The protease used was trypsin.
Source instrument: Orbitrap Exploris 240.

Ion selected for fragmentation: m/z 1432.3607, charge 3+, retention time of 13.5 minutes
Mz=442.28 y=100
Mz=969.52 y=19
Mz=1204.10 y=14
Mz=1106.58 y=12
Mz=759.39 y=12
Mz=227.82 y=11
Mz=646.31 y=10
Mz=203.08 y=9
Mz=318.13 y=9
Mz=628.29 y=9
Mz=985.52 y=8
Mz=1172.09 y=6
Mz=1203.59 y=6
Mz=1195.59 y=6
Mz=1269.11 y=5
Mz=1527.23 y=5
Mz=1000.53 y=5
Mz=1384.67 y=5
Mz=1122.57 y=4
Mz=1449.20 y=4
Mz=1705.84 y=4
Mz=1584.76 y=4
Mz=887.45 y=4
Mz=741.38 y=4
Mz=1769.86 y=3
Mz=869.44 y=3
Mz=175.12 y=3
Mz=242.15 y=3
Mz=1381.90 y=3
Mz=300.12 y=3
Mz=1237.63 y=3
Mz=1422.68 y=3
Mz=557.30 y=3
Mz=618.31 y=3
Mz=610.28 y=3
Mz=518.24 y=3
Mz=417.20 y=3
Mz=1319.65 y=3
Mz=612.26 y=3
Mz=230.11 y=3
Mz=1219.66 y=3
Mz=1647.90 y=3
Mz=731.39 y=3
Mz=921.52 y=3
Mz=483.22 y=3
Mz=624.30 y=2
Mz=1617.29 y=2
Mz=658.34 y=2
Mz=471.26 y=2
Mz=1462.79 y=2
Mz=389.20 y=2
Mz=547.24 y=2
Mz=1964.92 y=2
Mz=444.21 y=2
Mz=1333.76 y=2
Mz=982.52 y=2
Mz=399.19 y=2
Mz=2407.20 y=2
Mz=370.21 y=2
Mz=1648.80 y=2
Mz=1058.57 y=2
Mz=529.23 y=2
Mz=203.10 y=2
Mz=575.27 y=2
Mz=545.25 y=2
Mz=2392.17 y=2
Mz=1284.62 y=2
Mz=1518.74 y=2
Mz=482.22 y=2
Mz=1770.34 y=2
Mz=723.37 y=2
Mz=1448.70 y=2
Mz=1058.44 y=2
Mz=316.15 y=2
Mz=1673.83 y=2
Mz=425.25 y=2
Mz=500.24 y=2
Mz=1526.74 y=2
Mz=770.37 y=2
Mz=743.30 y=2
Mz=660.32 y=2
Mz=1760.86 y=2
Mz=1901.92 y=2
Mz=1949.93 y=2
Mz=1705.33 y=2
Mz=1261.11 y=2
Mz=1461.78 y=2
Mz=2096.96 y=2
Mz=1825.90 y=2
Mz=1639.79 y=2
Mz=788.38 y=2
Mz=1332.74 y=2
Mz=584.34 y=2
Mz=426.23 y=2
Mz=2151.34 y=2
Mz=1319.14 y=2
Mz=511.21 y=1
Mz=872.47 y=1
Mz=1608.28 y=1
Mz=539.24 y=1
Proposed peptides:
#1 TTDVTGAIQLQDGVEMVMPGDNVEM(ox)SVELIHPIAMDPGLR (uncertain, 60%)
#2 TTDVTGAIQLQDGVEMVM(ox)PGDNVEMSVELIHPIAMDPGLR (outside chance, 30%)
#3 TTDVTGAIQLQDGVEM(ox)VMPGDNVEMSVELIHPIAMDPGLR (outside chance, 5%)
These differ only in where the modification sits.
Annotation, assuming the first:
* 175.12 = y1
* 203.08 = int(AM)
* 203.10 = b2
* 230.11 = int(TGA)
* 242.15 = int(IQ)
* 300.12 = b3-H2O
* 316.15 = int(TDV)
* 318.13 = b3
* 370.21 = int(QLQ)
* 389.20 = a4
* 399.19 = b4-H2O
* 417.20 = b4
* 425.25 = y4-NH3
* 442.28 = y4
* 483.22 = int(PGDNV)
* 500.24 = b5-H2O
* 518.24 = b5
* 557.30 = y5
* 575.27 = b6
* 612.26 = int(PGDNVE)
* 618.31 = a7
* 628.29 = b7-H2O
* 646.31 = b7
* 731.39 = y13++
* 741.38 = b8-H2O
* 759.39 = b8
* 869.44 = b9-H2O
* 872.47 = y8
* 887.45 = b9
* 969.52 = y9
* 982.52 = b10-H2O
* 1000.53 = b10
* 1106.58 = y10
* 1203.59 = y22++
* 1204.10 = y22++ isotope
* 1219.66 = y11
* 1269.11 = y23++
* 1332.74 = y12
* 1333.76 = y12 isotope
* 1448.70 = y26++
* 1449.20 = y26++ isotope
* 1461.78 = y13
* 1462.79 = y13 isotope
* 1526.74 = y28++
* 1527.23 = y28++ isotope
* 1647.90 = y15